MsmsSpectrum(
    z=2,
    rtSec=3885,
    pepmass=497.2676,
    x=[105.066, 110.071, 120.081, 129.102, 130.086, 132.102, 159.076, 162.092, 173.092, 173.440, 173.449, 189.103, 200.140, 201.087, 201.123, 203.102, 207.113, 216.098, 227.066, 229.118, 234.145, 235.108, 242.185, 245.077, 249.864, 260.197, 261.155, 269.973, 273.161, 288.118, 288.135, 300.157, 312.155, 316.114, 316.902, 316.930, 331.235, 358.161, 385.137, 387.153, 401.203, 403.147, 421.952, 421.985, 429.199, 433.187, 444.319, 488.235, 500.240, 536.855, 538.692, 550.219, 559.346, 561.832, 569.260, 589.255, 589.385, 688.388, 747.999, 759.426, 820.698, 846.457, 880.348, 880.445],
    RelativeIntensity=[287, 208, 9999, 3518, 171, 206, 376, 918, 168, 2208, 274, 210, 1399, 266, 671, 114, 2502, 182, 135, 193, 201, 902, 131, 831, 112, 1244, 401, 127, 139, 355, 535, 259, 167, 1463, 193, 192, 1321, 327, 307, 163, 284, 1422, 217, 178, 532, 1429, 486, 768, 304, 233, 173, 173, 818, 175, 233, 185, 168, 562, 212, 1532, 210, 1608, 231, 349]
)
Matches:
1. FSAEDIAKI	near certain, 99%
PTMs: none
Formula: C45H72N10O15
Explained intensity: 66%
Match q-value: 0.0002
Protein: DNA replication licensing factor MCM3 (MCM3, P25205)
Protein positions: 276-284
Organism: Homo sapiens
Precursor neutral mass: 992.521 Da
Residues whose order the peaks leave open: none
Fragment assignments:
* 120.081 = Imm-F
* 132.102 = y1
* 159.076 = int SA
* 173.092 = int AE-28
* 200.140 = int AK
* 201.087 = int AE
* 201.123 = int DI-28
* 207.113 = a2
* 227.066 = int ED-18
* 229.118 = int DI
* 235.108 = b2
* 242.185 = y2-18
* 245.077 = int ED
* 260.197 = y2
* 288.118 = int SAE
* 288.135 = b3-18
* 300.157 = int DIA
* 316.114 = int AED
* 331.235 = y3
* 358.161 = int EDI
* 403.147 = int SAED
* 429.199 = int AEDI
* 444.319 = y4
* 550.219 = b5
* 559.346 = y5
* 688.388 = y6
* 759.426 = y7
* 846.457 = y8

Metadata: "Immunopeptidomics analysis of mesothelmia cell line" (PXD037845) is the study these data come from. Taxon: Homo sapiens. Keep in mind that nobody digested this sample with a protease before measuring it. Run on Orbitrap Fusion.